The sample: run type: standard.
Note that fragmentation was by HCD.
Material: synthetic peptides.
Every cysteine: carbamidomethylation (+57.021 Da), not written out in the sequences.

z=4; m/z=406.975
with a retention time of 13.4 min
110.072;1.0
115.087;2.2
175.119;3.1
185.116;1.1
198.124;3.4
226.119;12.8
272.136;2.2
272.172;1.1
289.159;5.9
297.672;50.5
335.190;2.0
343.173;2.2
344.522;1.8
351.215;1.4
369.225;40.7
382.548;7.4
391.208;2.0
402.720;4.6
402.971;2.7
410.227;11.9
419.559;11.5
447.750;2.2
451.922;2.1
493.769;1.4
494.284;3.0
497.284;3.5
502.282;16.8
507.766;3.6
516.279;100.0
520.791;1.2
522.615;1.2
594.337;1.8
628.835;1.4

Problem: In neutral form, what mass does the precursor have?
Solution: 1623.871 Da = 4 × (m/z − 1.00728).

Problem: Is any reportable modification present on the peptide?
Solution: No, nothing to report.

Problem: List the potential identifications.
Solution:
* RDAPQGRLHPQPPR 99%

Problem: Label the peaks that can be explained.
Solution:
* 175.119 = y1
* 272.172 = y2
* 369.225 = y3
* 185.116 = y3++
* 497.284 = y4
* 594.337 = y5
* 297.672 = y5++
* 451.922 = y12+++
* 272.136 = b2
* 343.173 = b3
* 391.208 = b7++
* 447.750 = b8++
* 516.279 = b9++
* 344.522 = b9+++
* 628.835 = b11++
* 419.559 = b11+++
* 351.215 = y3-H2O
* 289.159 = y5-NH3++
* 520.791 = y9-NH3++
* 507.766 = b9-NH3++
* 402.720 = precursor-NH3++++
* 198.124 = internal-PQ-CO
* 226.119 = internal-PQ
* 110.072 = H immonium
* 402.971 = precursor-NH3++++ 13C

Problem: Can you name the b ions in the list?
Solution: b2, b3, b7, b8, b9 and b11.

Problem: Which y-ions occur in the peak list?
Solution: y1, y2, y3, y4, y5 and y12.

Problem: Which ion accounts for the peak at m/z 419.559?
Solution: Ion b11+++ is the peak at m/z 419.559: the first 11 residues (RDAPQGRLHPQ), charge 3+.